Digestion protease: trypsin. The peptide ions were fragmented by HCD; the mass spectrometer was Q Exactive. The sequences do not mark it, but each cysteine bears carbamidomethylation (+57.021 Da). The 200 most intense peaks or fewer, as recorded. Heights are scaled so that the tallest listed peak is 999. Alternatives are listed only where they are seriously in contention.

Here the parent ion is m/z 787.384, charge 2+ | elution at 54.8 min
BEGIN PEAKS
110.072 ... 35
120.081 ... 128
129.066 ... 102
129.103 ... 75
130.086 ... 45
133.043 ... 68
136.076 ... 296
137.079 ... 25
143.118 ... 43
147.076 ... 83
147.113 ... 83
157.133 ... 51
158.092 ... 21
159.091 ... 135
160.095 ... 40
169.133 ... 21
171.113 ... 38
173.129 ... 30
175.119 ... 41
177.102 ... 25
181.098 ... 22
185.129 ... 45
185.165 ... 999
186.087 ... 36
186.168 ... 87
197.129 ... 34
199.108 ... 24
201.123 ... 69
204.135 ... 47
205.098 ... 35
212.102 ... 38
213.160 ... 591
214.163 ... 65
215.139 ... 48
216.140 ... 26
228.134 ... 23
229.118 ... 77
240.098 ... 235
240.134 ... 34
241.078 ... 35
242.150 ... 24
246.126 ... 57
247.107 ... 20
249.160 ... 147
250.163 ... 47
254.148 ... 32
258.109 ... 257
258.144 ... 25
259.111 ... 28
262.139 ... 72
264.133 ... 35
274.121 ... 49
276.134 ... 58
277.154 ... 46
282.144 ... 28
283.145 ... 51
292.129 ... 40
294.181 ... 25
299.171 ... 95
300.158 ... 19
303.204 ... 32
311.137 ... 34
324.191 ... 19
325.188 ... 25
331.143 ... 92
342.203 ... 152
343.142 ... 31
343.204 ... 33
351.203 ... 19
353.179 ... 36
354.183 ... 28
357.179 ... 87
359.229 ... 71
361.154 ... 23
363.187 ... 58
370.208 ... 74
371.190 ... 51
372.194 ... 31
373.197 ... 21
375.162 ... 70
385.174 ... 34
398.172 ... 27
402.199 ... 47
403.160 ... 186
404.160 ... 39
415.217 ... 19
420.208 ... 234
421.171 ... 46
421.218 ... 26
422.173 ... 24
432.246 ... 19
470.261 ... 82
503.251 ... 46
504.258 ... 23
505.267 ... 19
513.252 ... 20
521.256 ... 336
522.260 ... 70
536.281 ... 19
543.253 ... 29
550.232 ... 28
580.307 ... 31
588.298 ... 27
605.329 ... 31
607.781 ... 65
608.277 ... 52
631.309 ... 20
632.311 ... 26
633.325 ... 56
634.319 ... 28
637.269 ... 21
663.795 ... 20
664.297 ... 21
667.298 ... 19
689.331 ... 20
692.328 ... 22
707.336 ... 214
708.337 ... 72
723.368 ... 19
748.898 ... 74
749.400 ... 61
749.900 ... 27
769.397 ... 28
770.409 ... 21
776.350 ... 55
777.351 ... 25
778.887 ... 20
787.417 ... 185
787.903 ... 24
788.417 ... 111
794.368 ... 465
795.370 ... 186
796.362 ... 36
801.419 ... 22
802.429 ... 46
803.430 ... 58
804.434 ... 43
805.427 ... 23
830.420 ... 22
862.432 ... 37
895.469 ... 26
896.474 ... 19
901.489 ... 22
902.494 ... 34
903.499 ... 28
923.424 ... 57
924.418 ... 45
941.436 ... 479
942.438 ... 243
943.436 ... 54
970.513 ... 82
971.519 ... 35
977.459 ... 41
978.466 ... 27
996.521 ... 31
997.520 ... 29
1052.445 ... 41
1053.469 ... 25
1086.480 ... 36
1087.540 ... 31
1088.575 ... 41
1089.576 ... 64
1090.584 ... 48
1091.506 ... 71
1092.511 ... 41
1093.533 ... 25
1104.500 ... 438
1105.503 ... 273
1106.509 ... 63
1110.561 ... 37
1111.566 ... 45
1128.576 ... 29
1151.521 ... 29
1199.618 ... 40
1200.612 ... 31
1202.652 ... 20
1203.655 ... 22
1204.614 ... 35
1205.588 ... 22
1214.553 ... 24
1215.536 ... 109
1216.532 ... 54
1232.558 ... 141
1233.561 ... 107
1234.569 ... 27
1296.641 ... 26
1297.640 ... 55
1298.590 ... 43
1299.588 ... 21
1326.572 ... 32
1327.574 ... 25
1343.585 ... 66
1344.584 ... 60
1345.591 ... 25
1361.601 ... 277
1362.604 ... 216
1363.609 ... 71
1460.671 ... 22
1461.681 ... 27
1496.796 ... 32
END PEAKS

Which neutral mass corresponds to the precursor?
Applying (m/z − 1.00728) × 2 yields 1572.753 Da.

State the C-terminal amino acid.
K, that is, lysine.

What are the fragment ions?
y1+ at 147.113, y2+ at 262.139, y3+ at 363.187, y4+ at 420.208, y5+ at 521.256, y6+ at 707.336, y7+ at 794.368, y8+ at 941.436, y9+ at 1104.500, y10+ at 1232.558, y11+ at 1361.601, y12+ at 1460.671, b2+ at 213.160, b3+ at 342.203, b4+ at 470.261, b5+ at 633.325, y1-H2O+ at 129.103, y1-NH3+ at 130.086, y4-H2O+ at 402.199, y5-H2O+ at 503.251, y6-H2O+ at 689.331, y7-H2O+ at 776.350, y8-H2O+ at 923.424, y9-H2O+ at 1086.480, y10-H2O+ at 1214.553, y10-NH3+ at 1215.536, y10-H2O++ at 607.781, y11-H2O+ at 1343.585, b3-H2O+ at 324.191, a2+ at 185.165, a5+ at 605.329, internal-VE-CO at 201.123, internal-VE at 229.118, internal-EQ-H2O at 240.098, internal-SW-CO at 246.126, internal-EQ at 258.109, internal-QY-CO at 264.133, internal-SW at 274.121, internal-YF-CO at 283.145, internal-QY at 292.129, internal-YF at 311.137, internal-VEQ at 357.179, internal-YFS at 398.172, internal-EQY-H2O at 403.160, internal-EQY at 421.171, imm(F) at 120.081, imm(Y) at 136.076, imm(W) at 159.091, imm(Y) isotope at 137.079, imm(W) isotope at 160.095, a2+ isotope at 186.168, b2+ isotope at 214.163, internal-EQ isotope at 259.111, b3+ isotope at 343.204, internal-EQY-H2O isotope at 404.160, internal-EQY isotope at 422.173, y5-H2O+ isotope at 504.258, y5+ isotope at 522.260, y10-H2O++ isotope at 608.277, y6+ isotope at 708.337, y7-H2O+ isotope at 777.351, y7+ isotope at 795.370, y8+ isotope at 942.438, y8+ 2nd isotope at 943.436, y9+ isotope at 1105.503, y9+ 2nd isotope at 1106.509, y10-NH3+ isotope at 1216.532, y10+ isotope at 1233.561, y10+ 2nd isotope at 1234.569, y11-H2O+ isotope at 1344.584, y11-H2O+ 2nd isotope at 1345.591, y11+ isotope at 1362.604, y11+ 2nd isotope at 1363.609, y12+ isotope at 1461.681

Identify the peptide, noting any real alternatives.
LVEQYFSWTGTDK (confidence 99%)

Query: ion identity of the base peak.
You are looking at a2+ at m/z 185.165, which corresponds to the first 2 residues (LV), charge 1+, minus CO.